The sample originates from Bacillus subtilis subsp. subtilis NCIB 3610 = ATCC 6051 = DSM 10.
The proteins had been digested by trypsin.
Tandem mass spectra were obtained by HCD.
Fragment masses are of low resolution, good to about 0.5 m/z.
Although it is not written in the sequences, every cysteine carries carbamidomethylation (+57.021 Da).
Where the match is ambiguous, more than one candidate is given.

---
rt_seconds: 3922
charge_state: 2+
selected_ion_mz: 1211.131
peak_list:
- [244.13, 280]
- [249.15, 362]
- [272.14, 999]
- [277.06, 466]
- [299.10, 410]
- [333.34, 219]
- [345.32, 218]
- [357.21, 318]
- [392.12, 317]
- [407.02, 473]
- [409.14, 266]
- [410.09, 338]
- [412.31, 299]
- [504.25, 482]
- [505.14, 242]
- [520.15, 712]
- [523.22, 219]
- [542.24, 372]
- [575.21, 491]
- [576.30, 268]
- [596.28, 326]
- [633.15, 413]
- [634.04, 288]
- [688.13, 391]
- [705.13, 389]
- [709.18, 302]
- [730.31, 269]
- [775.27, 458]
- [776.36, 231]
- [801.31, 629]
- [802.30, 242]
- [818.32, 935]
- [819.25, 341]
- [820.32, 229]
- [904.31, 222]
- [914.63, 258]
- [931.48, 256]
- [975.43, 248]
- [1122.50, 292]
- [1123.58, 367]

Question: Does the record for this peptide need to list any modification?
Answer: Negative.

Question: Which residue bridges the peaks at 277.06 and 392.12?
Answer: It works out to 115.06, which fits aspartate (D) (residue mass 115.03).

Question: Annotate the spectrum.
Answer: 504.25 is y4, 575.21 is y5 +A, 775.27 is y7 +SL, 904.31 is y8 +E, 975.43 is y9 +A, 1122.50 is y10 +F, 277.06 is b2 +IY, 392.12 is b3 +D, 520.15 is b4 +Q, 633.15 is b5 +L, 818.32 is b7 +NA, 931.48 is b8 +I, 730.31 is b6-NH3, 801.31 is b7-NH3, 249.15 is a2, 776.36 is y7 isotope, 802.30 is b7-NH3 isotope, 819.25 is b7 isotope

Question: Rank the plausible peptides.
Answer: IYDQLNAIAPTVFAESLAGNWK
Probability: 99%
Competing matches: n/a

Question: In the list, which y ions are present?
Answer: y4, y5, y7, y8, y9 and y10.